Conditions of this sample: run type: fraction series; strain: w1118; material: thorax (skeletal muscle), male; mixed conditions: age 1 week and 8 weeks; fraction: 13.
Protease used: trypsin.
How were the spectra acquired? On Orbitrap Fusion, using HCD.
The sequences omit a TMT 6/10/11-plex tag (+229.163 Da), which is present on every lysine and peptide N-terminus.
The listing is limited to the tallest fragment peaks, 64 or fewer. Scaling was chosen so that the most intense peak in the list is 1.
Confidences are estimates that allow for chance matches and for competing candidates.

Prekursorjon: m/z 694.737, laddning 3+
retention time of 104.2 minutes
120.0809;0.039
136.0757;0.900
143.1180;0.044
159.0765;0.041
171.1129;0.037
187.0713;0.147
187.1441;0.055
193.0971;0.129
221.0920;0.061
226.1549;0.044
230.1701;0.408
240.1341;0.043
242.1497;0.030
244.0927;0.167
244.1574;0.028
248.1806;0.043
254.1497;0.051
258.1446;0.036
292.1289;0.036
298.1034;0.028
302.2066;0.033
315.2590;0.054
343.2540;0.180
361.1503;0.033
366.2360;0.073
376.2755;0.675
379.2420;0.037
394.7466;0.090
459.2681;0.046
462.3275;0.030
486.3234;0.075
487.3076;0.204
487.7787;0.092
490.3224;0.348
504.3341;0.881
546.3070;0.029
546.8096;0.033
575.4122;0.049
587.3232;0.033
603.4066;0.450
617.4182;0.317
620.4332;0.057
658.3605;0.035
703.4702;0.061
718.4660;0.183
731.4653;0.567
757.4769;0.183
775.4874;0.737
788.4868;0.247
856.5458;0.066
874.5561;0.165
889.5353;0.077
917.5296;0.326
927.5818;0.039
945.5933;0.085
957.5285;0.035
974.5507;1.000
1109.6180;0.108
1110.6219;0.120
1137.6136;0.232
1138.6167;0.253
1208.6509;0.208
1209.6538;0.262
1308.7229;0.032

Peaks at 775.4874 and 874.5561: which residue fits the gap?
They sit 99.0687 apart, and that matches valine (V) (residue mass 99.0684).

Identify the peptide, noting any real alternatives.
LFLQGEGYAVGTLQK
Estimated probability: 99%
Runners-up: none in contention

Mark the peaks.
imm F = 120.0809 | imm Y = 136.0757 | internal AV-CO = 143.1180 | internal GT = 159.0765 | internal AV = 171.1129 | internal GE = 187.0713 | internal GY-CO = 193.0971 | internal GY = 221.0920 | intact tag = 230.1701 | internal VGT-H2O = 240.1341 | internal LQ = 242.1497 | internal GEG = 244.0927 | y(2)-NH3 2+ = 244.1574 | internal VGT = 258.1446 | internal GYA = 292.1289 | a(1) = 315.2590 | b(1) = 343.2540 | y(1) = 376.2755 | y(5)-H2O 2+ = 379.2420 | a(2) = 462.3275 | y(2)-H2O = 486.3234 | y(2)-NH3 = 487.3076 | b(2) = 490.3224 | y(2) = 504.3341 | a(3) = 575.4122 | b(3) = 603.4066 | y(3) = 617.4182 | a(4) = 703.4702 | y(4) = 718.4660 | b(4) = 731.4653 | y(5)-H2O = 757.4769 | y(5) = 775.4874 | b(5) = 788.4868 | y(6)-H2O = 856.5458 | y(6) = 874.5561 | a(6) = 889.5353 | b(6) = 917.5296 | y(7)-H2O = 927.5818 | y(7) = 945.5933 | b(7)-NH3 = 957.5285 | b(7) = 974.5507 | a(8) = 1109.6180 | a(8) 13C = 1110.6219 | b(8) = 1137.6136 | b(8) 13C = 1138.6167 | b(9) = 1208.6509 | b(9) 13C = 1209.6538

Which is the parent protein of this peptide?
GH02495p (MESK2, Q8T0V2), residues 412 to 426.